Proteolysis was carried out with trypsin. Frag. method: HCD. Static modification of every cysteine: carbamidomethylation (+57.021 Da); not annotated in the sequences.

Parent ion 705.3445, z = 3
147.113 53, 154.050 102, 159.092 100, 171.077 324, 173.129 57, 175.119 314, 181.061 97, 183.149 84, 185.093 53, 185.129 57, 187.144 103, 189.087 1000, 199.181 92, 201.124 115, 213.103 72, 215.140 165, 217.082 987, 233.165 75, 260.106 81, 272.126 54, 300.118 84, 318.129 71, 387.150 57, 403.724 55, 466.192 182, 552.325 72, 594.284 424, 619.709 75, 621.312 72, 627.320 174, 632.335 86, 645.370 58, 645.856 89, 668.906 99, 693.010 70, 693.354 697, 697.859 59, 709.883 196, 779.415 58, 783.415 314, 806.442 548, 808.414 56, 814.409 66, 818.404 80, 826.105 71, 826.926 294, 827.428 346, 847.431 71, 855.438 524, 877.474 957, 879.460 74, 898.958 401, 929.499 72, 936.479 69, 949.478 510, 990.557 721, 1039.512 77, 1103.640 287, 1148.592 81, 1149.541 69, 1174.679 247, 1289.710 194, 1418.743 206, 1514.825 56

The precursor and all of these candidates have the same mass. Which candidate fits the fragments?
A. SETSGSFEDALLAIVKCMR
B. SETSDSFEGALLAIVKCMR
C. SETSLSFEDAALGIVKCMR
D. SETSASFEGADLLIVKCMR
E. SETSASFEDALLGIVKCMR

(A)

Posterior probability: 99%
Fragment ions: 175.12 = y1, 185.13 = internal AL, 189.09 = a2, 217.08 = b2, 300.12 = b3-H2O, 318.13 = b3, 387.15 = b4-H2O, 403.72 = y6++, 466.19 = y3, 552.33 = y9++, 594.28 = y4, 693.35 = y5, 709.88 = y12++, 783.42 = y13++, 806.44 = y6, 818.40 = y14-NH3++, 826.93 = y14++, 827.43 = y14++ M+1, 855.44 = y15++, 877.47 = y7, 898.96 = y16++, 949.48 = y17++, 990.56 = y8, 1103.64 = y9, 1174.68 = y10, 1289.71 = y11, 1418.74 = y12